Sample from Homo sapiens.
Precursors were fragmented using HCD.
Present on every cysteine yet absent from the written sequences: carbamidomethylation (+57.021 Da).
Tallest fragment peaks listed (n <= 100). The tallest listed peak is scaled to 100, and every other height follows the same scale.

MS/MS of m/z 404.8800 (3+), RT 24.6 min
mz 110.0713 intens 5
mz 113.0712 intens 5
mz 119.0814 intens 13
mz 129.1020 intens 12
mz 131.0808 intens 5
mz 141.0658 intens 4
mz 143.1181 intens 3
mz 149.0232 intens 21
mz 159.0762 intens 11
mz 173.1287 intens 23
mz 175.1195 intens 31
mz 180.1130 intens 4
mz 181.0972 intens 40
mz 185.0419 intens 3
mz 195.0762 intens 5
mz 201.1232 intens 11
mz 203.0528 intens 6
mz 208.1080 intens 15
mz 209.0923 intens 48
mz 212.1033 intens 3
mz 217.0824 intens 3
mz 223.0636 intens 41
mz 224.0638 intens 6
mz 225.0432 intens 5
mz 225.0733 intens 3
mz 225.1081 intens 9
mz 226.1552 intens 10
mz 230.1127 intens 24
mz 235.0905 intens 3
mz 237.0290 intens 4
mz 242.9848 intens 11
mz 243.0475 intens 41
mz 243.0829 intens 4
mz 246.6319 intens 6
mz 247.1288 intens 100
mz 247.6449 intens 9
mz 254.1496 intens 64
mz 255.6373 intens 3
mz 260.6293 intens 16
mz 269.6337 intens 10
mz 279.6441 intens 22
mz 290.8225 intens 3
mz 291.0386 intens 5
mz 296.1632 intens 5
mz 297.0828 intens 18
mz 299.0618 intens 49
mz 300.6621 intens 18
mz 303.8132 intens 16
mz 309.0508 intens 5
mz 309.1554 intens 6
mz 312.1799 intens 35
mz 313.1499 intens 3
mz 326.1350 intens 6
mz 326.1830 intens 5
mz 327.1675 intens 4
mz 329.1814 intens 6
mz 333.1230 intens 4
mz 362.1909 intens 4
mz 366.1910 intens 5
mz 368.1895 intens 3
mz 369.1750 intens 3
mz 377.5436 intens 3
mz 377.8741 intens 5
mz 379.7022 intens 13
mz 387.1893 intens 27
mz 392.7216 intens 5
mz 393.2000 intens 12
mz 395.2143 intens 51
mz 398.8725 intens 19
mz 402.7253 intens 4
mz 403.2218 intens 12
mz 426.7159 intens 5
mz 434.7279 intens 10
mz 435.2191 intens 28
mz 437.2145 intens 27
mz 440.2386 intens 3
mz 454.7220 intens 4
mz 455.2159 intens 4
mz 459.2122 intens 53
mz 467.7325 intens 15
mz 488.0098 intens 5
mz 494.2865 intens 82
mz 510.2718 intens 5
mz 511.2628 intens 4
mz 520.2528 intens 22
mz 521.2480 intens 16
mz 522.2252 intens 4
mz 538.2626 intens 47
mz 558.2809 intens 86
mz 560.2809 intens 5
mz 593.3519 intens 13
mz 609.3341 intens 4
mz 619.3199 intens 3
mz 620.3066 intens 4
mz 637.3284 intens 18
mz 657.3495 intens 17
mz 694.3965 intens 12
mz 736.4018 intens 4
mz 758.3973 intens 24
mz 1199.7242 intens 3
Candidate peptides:
* QPTQTVVM[+15.9949]HR (prob. 90%)
Calculated mass: 1211.6081 Da
Error: +8.3 ppm
Intensity explained: 46%
Stretches of unproven order: P2-T3
Annotated peaks: 175.1195 (y1); 312.1799 (y2); 459.2122 (y3); 230.1127 (y3^2+); 558.2809 (y4); 279.6441 (y4^2+); 657.3495 (y5); 329.1814 (y5^2+); 758.3973 (y6); 379.7022 (y6^2+); 362.1909 (y9^3+); 327.1675 (b3); 455.2159 (b4); 395.2143 (y3-64); 494.2865 (y4-64); 247.6449 (y4-64^2+); 593.3519 (y5-64); 694.3965 (y6-64); 434.7279 (y7-18^2+); 435.2191 (y7-17^2+); 208.1080 (b2-18); 209.0923 (b2-17); 309.1554 (b3-18); 437.2145 (b4-18); 538.2626 (b5-18); 637.3284 (b6-18); 736.4018 (b7-18); 398.8725 (prec-18^3+); 110.0713 (immonium H)